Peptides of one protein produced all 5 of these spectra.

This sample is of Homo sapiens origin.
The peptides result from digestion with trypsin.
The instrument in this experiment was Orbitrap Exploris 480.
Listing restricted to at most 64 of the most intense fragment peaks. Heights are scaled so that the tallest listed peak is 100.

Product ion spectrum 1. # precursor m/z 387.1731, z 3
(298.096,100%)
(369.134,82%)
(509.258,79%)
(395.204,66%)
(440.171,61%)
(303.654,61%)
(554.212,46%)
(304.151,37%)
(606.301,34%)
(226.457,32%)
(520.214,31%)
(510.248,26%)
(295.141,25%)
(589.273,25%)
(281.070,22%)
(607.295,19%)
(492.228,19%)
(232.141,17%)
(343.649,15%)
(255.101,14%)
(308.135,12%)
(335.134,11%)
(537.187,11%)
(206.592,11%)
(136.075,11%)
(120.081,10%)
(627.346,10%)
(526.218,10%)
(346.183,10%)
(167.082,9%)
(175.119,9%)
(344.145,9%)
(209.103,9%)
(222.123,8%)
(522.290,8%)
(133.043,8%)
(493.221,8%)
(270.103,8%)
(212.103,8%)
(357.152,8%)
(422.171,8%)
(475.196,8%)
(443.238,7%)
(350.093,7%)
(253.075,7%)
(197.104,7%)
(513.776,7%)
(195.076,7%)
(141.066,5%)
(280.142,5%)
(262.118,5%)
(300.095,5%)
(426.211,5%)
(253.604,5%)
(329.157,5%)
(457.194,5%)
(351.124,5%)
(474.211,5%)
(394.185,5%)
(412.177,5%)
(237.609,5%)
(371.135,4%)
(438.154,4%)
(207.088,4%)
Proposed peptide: C(+57.02)HAANPNGRY
Confidence in the match: almost certain
Competing matches: -
Fragment matches:
m/z 133.04: a1+
m/z 136.08: imm(Y)
m/z 209.10: internal HA
m/z 212.10: internal NP
m/z 270.10: a2+
m/z 280.14: internal HAA
m/z 295.14: y5-NH3++
m/z 298.10: b2+
m/z 303.65: y5++
m/z 351.12: b3-H2O+
m/z 369.13: b3+
m/z 394.19: internal HAAN
m/z 395.20: y3+
m/z 412.18: a4+
m/z 440.17: b4+
m/z 526.22: a5+
m/z 537.19: b5-NH3+
m/z 554.21: b5+
m/z 589.27: y5-NH3+
m/z 606.30: y5+

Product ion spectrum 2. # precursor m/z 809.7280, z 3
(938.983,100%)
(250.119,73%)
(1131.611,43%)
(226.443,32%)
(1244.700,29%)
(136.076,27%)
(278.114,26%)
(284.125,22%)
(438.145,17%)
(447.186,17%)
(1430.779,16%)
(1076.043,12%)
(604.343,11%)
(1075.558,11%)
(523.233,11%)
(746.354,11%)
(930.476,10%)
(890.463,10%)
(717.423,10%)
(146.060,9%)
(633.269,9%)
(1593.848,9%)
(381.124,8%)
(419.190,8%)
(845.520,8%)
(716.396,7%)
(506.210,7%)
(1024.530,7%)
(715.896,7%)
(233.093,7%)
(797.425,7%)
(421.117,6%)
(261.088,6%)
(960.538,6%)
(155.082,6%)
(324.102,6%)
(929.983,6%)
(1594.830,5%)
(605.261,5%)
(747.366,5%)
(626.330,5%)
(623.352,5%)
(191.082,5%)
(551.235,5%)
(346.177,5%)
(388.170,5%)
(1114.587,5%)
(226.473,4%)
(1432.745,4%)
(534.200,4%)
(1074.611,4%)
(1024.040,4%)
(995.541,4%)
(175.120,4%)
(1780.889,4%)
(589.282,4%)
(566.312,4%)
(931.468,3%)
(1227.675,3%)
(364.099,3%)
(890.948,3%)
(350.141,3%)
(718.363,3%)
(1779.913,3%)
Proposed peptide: NYCGLPGEYWLGNDKISQLTR
Confidence in the match: almost certain
Competing matches: -
Fragment matches:
m/z 136.08: imm(Y)
m/z 155.08: internal PG
m/z 175.12: y1+
m/z 250.12: a2+
m/z 261.09: b2-NH3+
m/z 278.11: b2+
m/z 284.13: internal PGE
m/z 324.10: internal YCG
m/z 364.10: b3-NH3+
m/z 381.12: b3+
m/z 421.12: b4-NH3+
m/z 438.15: b4+
m/z 447.19: internal PGEY
m/z 523.23: a5+
m/z 534.20: b5-NH3+
m/z 551.24: b5+
m/z 566.31: y10++
m/z 604.34: y5+
m/z 633.27: internal PGEYW
m/z 715.90: y12++
m/z 716.40: y12++ 13C
m/z 717.42: y6+
m/z 746.35: internal PGEYWL
m/z 797.43: y13++
m/z 845.52: y7+
m/z 890.46: y15++
m/z 929.98: y16-H2O++
m/z 930.48: y16-NH3++
m/z 938.98: y16++
m/z 960.54: y8+
m/z 995.54: y17++
m/z 1024.04: y18++
m/z 1074.61: y9+
m/z 1075.56: y19++
m/z 1114.59: y10-NH3+
m/z 1131.61: y10+
m/z 1227.68: y11-NH3+
m/z 1244.70: y11+
m/z 1430.78: y12+
m/z 1593.85: y13+
m/z 1779.91: y15+

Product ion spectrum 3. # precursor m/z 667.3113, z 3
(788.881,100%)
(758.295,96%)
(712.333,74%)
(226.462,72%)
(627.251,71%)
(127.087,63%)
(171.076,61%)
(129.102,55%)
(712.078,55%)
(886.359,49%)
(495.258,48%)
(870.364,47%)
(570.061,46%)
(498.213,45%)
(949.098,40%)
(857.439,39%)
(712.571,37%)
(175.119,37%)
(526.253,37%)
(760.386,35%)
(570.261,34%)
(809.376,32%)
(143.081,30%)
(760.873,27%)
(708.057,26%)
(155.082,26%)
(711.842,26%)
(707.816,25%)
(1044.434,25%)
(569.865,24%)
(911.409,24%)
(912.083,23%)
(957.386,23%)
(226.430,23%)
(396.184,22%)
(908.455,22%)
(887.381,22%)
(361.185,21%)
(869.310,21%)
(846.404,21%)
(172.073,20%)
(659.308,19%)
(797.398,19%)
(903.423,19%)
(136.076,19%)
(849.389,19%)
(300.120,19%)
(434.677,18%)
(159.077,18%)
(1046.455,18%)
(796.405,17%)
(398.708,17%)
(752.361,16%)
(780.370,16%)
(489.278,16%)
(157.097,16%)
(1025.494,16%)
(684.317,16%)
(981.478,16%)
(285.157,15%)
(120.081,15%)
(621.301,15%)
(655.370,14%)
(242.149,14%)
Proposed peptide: (+43.01)-IQKLESDVSAQMEYC(+57.02)R
Confidence in the match: highly likely
Competing matches: -
Fragment matches:
m/z 129.10: a1+
m/z 136.08: imm(Y)
m/z 157.10: b1+
m/z 175.12: y1+
m/z 285.16: b2+
m/z 434.68: y6-H2O++
m/z 498.21: y3+
m/z 627.25: y4+
m/z 655.37: b5+
m/z 758.30: y5+
m/z 849.39: y14-H2O++
m/z 857.44: b7+
m/z 886.36: y6+
m/z 957.39: y7+
m/z 1044.43: y8+

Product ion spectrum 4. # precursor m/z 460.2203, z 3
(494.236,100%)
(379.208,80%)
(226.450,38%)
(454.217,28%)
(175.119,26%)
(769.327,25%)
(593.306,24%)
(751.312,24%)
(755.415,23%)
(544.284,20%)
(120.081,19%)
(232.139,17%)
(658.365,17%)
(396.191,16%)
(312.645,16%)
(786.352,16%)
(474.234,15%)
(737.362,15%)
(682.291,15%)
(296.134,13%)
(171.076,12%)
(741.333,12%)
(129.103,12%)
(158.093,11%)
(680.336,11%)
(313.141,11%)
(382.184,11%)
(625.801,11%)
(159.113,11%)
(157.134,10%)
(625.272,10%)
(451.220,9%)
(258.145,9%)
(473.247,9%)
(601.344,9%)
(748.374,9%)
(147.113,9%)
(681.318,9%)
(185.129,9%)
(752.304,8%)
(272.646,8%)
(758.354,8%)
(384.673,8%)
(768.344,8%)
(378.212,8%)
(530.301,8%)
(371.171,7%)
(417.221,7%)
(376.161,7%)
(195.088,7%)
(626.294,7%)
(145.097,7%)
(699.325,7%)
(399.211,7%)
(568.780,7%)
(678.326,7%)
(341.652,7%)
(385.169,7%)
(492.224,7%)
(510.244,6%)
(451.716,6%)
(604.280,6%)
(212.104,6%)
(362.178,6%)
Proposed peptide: QNRQDGSVDFGR
Confidence in the match: almost certain
Competing matches: -
Fragment matches:
m/z 120.08: imm(F)
m/z 158.09: y1-NH3+
m/z 175.12: y1+
m/z 232.14: y2+
m/z 312.65: b5-H2O++
m/z 313.14: b5-NH3++
m/z 341.65: b6-NH3++
m/z 362.18: y3-NH3+
m/z 379.21: y3+
m/z 382.18: b3-NH3+
m/z 384.67: b7-H2O++
m/z 385.17: b7-NH3++
m/z 399.21: b3+
m/z 454.22: prec-H2O+++
m/z 494.24: y4+
m/z 510.24: b4-NH3+
m/z 568.78: y10++
m/z 593.31: y5+
m/z 625.27: b5-NH3+
m/z 625.80: y11++
m/z 680.34: y6+
m/z 681.32: b6-H2O+
m/z 682.29: b6-NH3+
m/z 699.33: b6+
m/z 737.36: y7+
m/z 758.35: a7+
m/z 768.34: b7-H2O+
m/z 769.33: b7-NH3+
m/z 786.35: b7+

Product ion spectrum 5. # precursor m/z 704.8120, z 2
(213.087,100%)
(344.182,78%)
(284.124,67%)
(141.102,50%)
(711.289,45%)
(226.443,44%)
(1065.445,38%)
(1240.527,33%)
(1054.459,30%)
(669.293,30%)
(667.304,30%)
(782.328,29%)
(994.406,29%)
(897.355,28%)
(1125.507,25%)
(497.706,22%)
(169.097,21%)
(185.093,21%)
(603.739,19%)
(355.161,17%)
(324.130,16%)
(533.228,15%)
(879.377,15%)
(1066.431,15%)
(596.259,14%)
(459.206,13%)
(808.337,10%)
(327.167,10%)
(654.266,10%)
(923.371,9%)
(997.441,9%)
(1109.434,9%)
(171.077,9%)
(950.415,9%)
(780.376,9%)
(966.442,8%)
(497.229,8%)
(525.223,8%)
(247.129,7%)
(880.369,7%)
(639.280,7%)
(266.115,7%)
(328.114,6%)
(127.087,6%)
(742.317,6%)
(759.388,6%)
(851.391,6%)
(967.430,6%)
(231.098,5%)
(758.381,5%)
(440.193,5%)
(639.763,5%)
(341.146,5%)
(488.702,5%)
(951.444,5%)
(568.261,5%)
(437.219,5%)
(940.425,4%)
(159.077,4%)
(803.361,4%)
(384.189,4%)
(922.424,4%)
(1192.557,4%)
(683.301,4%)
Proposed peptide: APDAGGC(+57.02)LHADPDL
Confidence in the match: almost certain
Competing matches: -
Fragment matches:
m/z 141.10: a2+
m/z 169.10: b2+
m/z 185.09: internal PD-CO
m/z 213.09: internal PD
m/z 247.13: y2+
m/z 266.12: b3-H2O+
m/z 284.12: b3+
m/z 324.13: internal HAD
m/z 327.17: a4+
m/z 328.11: internal DPD
m/z 341.15: internal PDAG
m/z 344.18: y3+
m/z 355.16: b4+
m/z 440.19: b9++
m/z 459.21: y4+
m/z 533.23: b11++
m/z 667.30: y6+
m/z 669.29: y13++
m/z 742.32: b8+
m/z 879.38: b9+
m/z 922.42: a10+
m/z 940.43: y8+
m/z 950.42: b10+
m/z 997.44: y9+
m/z 1054.46: y10+
m/z 1065.45: b11+
m/z 1125.51: y11+
m/z 1240.53: y12+

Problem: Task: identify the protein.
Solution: Fibrinogen beta chain (FGB, P02675).

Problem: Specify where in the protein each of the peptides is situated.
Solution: APDAGGCLHADPDL (89-102), IQKLESDVSAQMEYCR (209-224), QNRQDGSVDFGR (283-294), NYCGLPGEYWLGNDKISQLTR (314-334), CHAANPNGRY (437-446).

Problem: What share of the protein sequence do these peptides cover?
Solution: 15% coverage, from 73 of 491 residues.